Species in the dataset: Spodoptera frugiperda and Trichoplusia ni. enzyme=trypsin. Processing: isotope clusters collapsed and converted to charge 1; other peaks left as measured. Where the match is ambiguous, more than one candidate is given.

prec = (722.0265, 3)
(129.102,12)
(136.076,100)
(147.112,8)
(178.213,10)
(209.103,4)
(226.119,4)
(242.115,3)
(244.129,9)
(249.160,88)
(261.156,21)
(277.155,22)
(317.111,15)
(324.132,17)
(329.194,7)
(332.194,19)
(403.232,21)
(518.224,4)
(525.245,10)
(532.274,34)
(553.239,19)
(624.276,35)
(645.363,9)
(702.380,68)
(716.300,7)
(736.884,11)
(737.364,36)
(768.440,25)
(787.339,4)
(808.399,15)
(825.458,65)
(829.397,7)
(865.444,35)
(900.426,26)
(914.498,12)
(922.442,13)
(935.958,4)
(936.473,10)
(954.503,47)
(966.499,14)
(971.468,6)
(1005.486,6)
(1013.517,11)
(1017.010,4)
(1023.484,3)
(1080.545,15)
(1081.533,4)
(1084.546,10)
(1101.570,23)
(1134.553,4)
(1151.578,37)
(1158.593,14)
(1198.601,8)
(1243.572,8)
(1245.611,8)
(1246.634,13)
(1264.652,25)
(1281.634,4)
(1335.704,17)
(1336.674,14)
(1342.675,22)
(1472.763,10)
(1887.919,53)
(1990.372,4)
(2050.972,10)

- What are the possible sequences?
  LYSNDVHAIANTYGIEAANK
Assignment confidence: high, 99%

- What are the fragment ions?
  129.10 (y1-H2O), 136.08 (imm(Y)), 147.11 (y1), 209.10 (internal HA), 244.13 (y2-NH3), 249.16 (a2), 261.16 (y2), 277.16 (b2), 317.11 (internal SND), 332.19 (y3), 403.23 (y4), 532.27 (y5), 645.36 (y6), 702.38 (y7), 736.88 (y14 2+), 808.40 (b15-NH3 2+), 829.40 (b7), 865.44 (y8), 900.43 (b8), 935.96 (y18-NH3 2+), 966.50 (y9), 1013.52 (b9), 1017.01 (y19-H2O 2+), 1080.55 (y10), 1084.55 (b10), 1134.55 (y11-NH3), 1151.58 (y11), 1198.60 (b11), 1246.63 (y12-H2O), 1264.65 (y12), 1281.63 (b12-H2O), 1335.70 (y13), 1472.76 (y14), 1887.92 (y18), 2050.97 (y19)

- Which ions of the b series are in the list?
  b2, b7, b8, b9, b10 and b11.

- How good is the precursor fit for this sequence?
  Theoretical m/z 722.0272; mass error -0.9 ppm.